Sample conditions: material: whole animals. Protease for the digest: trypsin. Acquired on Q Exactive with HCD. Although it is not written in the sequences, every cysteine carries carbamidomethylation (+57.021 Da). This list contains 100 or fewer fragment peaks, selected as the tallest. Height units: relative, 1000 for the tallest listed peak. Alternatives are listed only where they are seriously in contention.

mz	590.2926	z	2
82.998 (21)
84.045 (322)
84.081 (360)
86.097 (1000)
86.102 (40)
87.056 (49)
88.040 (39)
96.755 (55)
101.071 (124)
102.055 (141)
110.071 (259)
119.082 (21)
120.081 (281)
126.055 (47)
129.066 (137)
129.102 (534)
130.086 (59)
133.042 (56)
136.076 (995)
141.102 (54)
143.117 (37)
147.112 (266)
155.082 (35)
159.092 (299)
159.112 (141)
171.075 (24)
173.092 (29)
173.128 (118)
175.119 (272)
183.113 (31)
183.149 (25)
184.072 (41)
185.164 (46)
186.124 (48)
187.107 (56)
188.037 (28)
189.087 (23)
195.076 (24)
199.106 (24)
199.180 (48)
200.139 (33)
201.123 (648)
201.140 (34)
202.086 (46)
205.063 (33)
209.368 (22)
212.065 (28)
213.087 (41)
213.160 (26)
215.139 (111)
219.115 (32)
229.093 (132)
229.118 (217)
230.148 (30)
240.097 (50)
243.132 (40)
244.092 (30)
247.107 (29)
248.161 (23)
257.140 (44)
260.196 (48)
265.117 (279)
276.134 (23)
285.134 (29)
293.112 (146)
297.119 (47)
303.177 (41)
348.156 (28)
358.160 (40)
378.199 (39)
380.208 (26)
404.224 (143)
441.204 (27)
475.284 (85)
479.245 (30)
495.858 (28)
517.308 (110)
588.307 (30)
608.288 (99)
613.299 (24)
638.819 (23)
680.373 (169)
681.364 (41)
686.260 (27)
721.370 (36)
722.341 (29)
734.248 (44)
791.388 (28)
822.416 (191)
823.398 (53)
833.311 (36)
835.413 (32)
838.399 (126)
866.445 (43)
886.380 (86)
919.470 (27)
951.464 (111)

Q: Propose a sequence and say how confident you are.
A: DLETIETSSGK 99%

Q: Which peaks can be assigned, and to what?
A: 147.112 -> y1; 378.199 -> y4; 479.245 -> y5; 608.288 -> y6; 721.370 -> y7; 822.416 -> y8; 951.464 -> y9; 229.118 -> b2; 358.160 -> b3; 129.102 -> y1-H2O; 130.086 -> y1-NH3; 186.124 -> y2-H2O; 187.107 -> y2-NH3; 88.040 -> a1; 201.123 -> a2; 84.045 -> immonium E-H2O; 84.081 -> immonium K-NH3; 86.097 -> immonium L/I; 102.055 -> immonium E

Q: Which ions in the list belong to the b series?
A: b2 and b3.

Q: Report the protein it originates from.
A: Uncharacterized protein (TRIADDRAFT_32264, B3SAJ0, Trichoplax adhaerens), residues 301 to 311.